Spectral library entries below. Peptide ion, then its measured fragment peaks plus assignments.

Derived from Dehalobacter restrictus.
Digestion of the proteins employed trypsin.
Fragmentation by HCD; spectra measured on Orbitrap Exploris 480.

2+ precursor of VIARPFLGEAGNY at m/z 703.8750
120.081; 47.3 immonium F
129.102; 13.2
136.076; 67.1 immonium Y
147.113; 11.4
169.134; 10.2
175.119; 13.3
185.165; 27.5 a2
199.181; 40.4
213.160; 12.1 b2
217.082; 17.9
223.108; 24.1
227.176; 31.1
234.145; 18.3
251.103; 11.6
274.188; 9.9
288.119; 10.2
312.156; 37.9
322.685; 19.8
333.213; 14.5
383.229; 10.8
387.188; 14.3
411.224; 14.6
440.298; 12.6 b4
448.241; 23.6
547.309; 10.7 b11-18(2+)
613.355; 12.7
644.361; 100.0
694.393; 9.9
773.406; 10.9
797.504; 13.5 b7
854.529; 10.3 b8
860.435; 48.8
884.431; 15.1
955.575; 10.9 a9
983.568; 37.1 b9
1014.501; 11.5
1031.504; 21.4
1054.604; 11.8 b10
1111.626; 21.7 b11
1226.655; 26.3
Match probability: 99%

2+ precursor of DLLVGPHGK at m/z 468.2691
110.071; 96.4 immonium H
120.081; 68.2
129.066; 15.0
129.102; 45.9 y1-18
130.086; 31.7 y1-17
136.076; 32.3
147.113; 37.8 y1
171.076; 29.0
175.119; 44.1
185.165; 17.8
189.087; 25.4
199.181; 13.3
201.123; 63.3 a2
215.139; 11.1
217.082; 31.6
221.129; 14.4
225.099; 9.8
229.119; 34.7 b2
235.107; 9.3
253.094; 10.0
318.203; 11.5
411.162; 17.5
421.219; 13.3 y4-17
439.157; 10.4
485.218; 11.5
495.267; 33.6 y5
498.340; 100.0
508.251; 36.9
572.249; 30.4
594.336; 36.0 y6
635.397; 10.2
645.335; 20.2
654.785; 9.4
655.320; 62.5
707.420; 21.9 y7
719.318; 22.1
720.331; 11.2
721.343; 13.1
770.343; 17.8
862.427; 10.6
Match probability: 99%

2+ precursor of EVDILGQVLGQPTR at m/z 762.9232
120.081; 2.0
175.119; 6.0 y1
183.113; 8.9
186.087; 2.1 internal-GQ
201.123; 25.0 a2
211.108; 10.7 b2-18
229.118; 10.6 b2
243.134; 3.4
285.156; 2.3 internal-GQV
299.171; 4.2 internal-LGQ
326.134; 30.5 b3-18
328.187; 2.6 internal-VDI
342.202; 4.2 internal-DIL
344.145; 34.6 b3
356.194; 5.7 y3-17
373.219; 25.4 y3
398.240; 2.9 internal-LGQV
411.224; 12.8
429.234; 11.8 a4
439.218; 9.0 b4-18
457.229; 13.8 b4
471.245; 2.4
501.278; 5.1 y4
542.319; 2.1 a5
552.303; 3.6 b5-18
558.299; 32.6 y5
570.313; 3.7 b5
626.350; 2.3
671.383; 31.5 y6
755.393; 2.9 b7
770.451; 21.0 y7
854.461; 2.5 b8
881.486; 2.4 y8-17
898.510; 13.9 y8
938.506; 6.5 y9-17
955.530; 100.0 y9
1051.590; 2.6 y10-17
1068.615; 53.0 y10
1181.700; 6.6 y11
1296.727; 12.3 y12
Match probability: 99%